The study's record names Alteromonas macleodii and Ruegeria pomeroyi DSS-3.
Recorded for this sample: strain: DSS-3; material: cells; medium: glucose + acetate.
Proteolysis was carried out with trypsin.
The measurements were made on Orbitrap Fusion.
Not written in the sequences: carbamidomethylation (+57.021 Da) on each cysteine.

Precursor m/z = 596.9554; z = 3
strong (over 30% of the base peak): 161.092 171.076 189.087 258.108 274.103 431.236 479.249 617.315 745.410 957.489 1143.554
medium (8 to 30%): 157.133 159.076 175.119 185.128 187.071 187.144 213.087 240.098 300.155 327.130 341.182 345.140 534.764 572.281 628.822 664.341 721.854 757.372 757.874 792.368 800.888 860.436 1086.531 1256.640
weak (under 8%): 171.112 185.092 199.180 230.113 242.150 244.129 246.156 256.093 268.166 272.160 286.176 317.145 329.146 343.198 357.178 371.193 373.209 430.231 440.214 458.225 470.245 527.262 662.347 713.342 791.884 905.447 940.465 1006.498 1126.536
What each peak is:
- y1 +R, 175.119
- y2 +A, 246.156
- y4 +GQ, 431.236
- y5 +W, 617.315
- y6 +K, 745.410
- y6^2+, 373.209
- y7 +D, 860.436
- y8 +P, 957.489
- y8^2+, 479.249
- y9 +E, 1086.531
- y10 +G, 1143.554
- y10^2+, 572.281
- y11 +L, 1256.640
- y11^2+, 628.822
- y12^2+ +A, 664.341
- y13^2+ +D, 721.854
- y14^2+ +A, 757.372
- y15^2+ +S, 800.888
- b2 +ST, 189.087
- y8-17, 940.465
- y8-18^2+, 470.245
- y9-18^2+, 534.764
- y10-17, 1126.536
- y13-17^2+, 713.342
- y15-18^2+, 791.884
- y15-17^2+, 792.368
- b2-18, 171.076
- b3-18, 258.108
- b4-18, 329.146
- a2, 161.092
- int AL-28, 157.133
- int SA, 159.076
- int LG, 171.112
- int PD-28, 185.092
- int AL, 185.128
- int AD, 187.071
- int PD, 213.087
- int ALG, 242.150
- int DK, 244.129
- int SAD-18, 256.093
- int SAD, 274.103
- int DAL, 300.155
- int PDK, 341.182
- int SADA, 345.140
- int DALG, 357.178
- int ADAL, 371.193
- int PDKW, 527.262
- y14^2+ iso1, 757.874
First choice: STSADALGEPDKWGQAR (firm)
PTMs: none | Elemental formula: C75H117N23O28 | Monoisotopic mass: 1787.8438 Da | Precursor error: +0.3 ppm | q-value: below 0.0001 | Protein's organism: Ruegeria pomeroyi | Observed mass: 1787.844 Da